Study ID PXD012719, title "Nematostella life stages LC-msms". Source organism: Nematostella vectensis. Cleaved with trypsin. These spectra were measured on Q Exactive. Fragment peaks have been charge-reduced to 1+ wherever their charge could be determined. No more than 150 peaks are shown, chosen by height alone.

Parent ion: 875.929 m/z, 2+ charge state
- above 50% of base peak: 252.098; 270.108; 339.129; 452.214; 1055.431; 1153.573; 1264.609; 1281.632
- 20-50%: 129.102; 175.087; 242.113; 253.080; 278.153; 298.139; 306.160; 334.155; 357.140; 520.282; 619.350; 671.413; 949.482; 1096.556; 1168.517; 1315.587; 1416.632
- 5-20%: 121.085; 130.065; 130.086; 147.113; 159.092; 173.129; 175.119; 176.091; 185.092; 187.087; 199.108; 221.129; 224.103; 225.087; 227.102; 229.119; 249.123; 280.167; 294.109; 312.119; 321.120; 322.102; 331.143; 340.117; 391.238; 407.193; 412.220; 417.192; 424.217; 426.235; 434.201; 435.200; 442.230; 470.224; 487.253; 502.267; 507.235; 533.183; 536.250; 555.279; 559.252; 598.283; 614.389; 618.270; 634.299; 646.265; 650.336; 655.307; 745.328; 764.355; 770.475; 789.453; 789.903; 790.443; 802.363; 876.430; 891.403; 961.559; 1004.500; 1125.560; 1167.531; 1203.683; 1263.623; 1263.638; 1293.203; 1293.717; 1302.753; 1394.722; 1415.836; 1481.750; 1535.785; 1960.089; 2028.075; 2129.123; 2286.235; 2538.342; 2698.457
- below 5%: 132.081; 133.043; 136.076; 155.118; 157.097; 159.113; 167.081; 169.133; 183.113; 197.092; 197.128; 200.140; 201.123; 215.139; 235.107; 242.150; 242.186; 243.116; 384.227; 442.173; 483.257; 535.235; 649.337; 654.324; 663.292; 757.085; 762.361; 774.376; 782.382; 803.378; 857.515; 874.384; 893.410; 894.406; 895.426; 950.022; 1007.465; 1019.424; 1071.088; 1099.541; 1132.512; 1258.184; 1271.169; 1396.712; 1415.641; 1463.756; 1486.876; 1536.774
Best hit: [Carbamidomethyl]-DPSIQGFC[Carbamidomethyl]GIVEIMK
Confidence: 0.55
Alternatives: D[Carbamidomethyl]PSIQGFC[Carbamidomethyl]GIVEIMK (0.35)
From protein: Vitellogenin (NEMVEDRAFT_v1g205229, A7S177); Residues: 1027-1041
Annotation, taking the likeliest candidate: {"147.113": "y1", "278.153": "y2", "391.238": "y3", "520.282": "y4", "619.350": "y5", "789.453": "y7", "949.482": "y8", "1096.556": "y9", "1153.573": "y10", "1281.632": "y11", "1394.722": "y12", "1481.750": "y13", "789.903": "y14²⁺", "270.108": "b2", "357.140": "b3", "470.224": "b4", "598.283": "b5", "655.307": "b6", "1019.424": "b9", "1132.512": "b10", "129.102": "y1-H2O", "130.086": "y1-NH3", "502.267": "y4-H2O", "1263.623": "y11-H2O", "1264.609": "y11-NH3", "252.098": "b2-H2O", "339.129": "b3-H2O", "452.214": "b4-H2O", "242.113": "a2", "442.230": "a4", "157.097": "int PS-CO", "167.081": "int PS-H2O", "173.129": "int SI-CO", "183.113": "int SI-H2O", "185.092": "int PS", "201.123": "int SI", "229.119": "int VE", "242.150": "int IQ", "331.143": "int C[Carbamidomethyl]GI", "426.235": "int PSIQ", "483.257": "int PSIQG", "133.043": "C(cam) immonium", "243.116": "a2+i"}